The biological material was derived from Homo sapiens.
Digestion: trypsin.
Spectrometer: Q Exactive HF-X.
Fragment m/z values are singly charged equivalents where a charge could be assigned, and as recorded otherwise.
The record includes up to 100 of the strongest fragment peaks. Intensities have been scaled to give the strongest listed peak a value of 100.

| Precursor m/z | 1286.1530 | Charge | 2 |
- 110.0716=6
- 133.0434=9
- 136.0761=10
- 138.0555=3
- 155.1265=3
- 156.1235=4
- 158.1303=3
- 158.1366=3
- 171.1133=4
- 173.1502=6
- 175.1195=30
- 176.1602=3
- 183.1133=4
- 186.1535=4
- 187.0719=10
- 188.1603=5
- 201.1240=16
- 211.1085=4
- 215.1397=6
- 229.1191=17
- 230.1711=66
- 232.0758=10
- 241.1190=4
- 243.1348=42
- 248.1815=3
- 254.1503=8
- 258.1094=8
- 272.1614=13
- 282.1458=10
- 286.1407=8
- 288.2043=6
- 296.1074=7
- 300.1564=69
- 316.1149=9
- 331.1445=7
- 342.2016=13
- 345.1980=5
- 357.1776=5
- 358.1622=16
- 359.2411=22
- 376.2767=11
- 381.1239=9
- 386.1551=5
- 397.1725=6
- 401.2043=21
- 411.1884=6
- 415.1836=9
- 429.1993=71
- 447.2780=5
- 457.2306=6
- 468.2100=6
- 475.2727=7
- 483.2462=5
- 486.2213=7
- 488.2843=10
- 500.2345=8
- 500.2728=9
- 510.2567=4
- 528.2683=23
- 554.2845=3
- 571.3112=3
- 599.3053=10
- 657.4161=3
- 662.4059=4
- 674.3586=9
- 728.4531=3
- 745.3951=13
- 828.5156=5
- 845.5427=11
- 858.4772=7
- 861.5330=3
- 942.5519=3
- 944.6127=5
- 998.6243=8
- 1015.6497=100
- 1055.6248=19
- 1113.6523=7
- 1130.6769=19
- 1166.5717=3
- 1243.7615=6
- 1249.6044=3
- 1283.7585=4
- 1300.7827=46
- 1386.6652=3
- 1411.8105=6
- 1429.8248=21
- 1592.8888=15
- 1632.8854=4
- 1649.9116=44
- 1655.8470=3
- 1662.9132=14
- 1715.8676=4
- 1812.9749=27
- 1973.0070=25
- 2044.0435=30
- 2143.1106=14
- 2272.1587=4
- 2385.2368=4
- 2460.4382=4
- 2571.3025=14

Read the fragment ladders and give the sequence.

Given a precursor m/z of 1286.1530 and a charge of 2+, the neutral mass equals 2570.291 Da.

With water plus a proton (19.018) as the starting point, the y ladder from the C-terminus reads:
y1 175.1195: +156.1017 = R
y2 288.2043: +113.0848 = L/I
y3 359.2411: +71.0368 = A
y4 488.2843: +129.0432 = E
y5 845.5427: +357.2584 = K(+229.16)
y6 944.6127: +99.0700 = V
y7 1015.6497: +71.0370 = A
y8 1130.6769: +115.0272 = D
y9 1243.7615: +113.0846 = L/I
y10 1300.7827: +57.0212 = G
y11 1429.8248: +129.0421 = E
y12 1592.8888: +163.0640 = Y
y13 1649.9116: +57.0228 = G
y14 1812.9749: +163.0633 = Y
y15 1973.0070: +160.0321 = C(+57.02)
y16 2044.0435: +71.0365 = A
y17 2143.1106: +99.0671 = V
y18 2272.1587: +129.0481 = E
y19 2385.2368: +113.0781 = L/I
Delta mass, final y ion to intact peptide (MH+): 186.06 = a gap that fits W, or A + D, or E + G (order open)

Series: b; read from: N-terminus; start: a proton (1.007):
b(n) 187.0719: +186.0646 = a gap that fits W, or A + D, or E + G (order open)
b(n) 300.1564: +113.0845 = L/I
b(n) 429.1993: +129.0429 = E
b(n) 528.2683: +99.0690 = V
b(n) 599.3053: +71.0370 = A

These steps get as far as (186.0646 Da)LEVAC(cam)YGYEGLDAVK(tmt)EALR, leaving the gaps open. L stands for leucine or isoleucine, which have the same mass.

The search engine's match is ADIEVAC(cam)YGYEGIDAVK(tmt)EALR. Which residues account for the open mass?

The gap of 186.0646 is AD, calculated 186.064.
The peptide's calculated mass is 2570.289 Da.

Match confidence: confident
Fragment ions: 133.0434 is imm C(cam), 136.0761 is imm Y, 171.1133 is int. VA, 175.1195 is y1, 187.0719 is b2, 201.1240 is int. DI-CO, 215.1397 is int. IE-CO, 229.1191 is int. DI, 230.1711 is cleaved tag, 232.0758 is int. AC(cam), 243.1348 is int. IE, 272.1614 is a3, 282.1458 is b3-H2O, 286.1407 is int. GID, 288.2043 is y2, 300.1564 is b3, 331.1445 is int. VAC(cam), 342.2016 is int. IEV, 357.1776 is int. GIDA, 358.1622 is int. DIE, 359.2411 is y3, 381.1239 is int. C(cam)YG, 401.2043 is a4, 411.1884 is b4-H2O, 415.1836 is int. EGID, 429.1993 is b4, 457.2306 is int. DIEV, 488.2843 is y4, 500.2728 is a5, 510.2567 is b5-H2O, 528.2683 is b5, 571.3112 is a6, 599.3053 is b6, 657.4161 is int. AVK(tmt)E, 828.5156 is y5-NH3, 845.5427 is y5, 944.6127 is y6, 998.6243 is y7-NH3, 1015.6497 is y7, 1113.6523 is y8-NH3, 1130.6769 is y8, 1243.7615 is y9, 1283.7585 is y10-NH3, 1300.7827 is y10, 1411.8105 is y11-H2O, 1429.8248 is y11, 1592.8888 is y12, 1632.8854 is y13-NH3, 1649.9116 is y13, 1812.9749 is y14, 1973.0070 is y15, 2044.0435 is y16, 2143.1106 is y17, 2272.1587 is y18, 2385.2368 is y19, 2571.3025 is precursor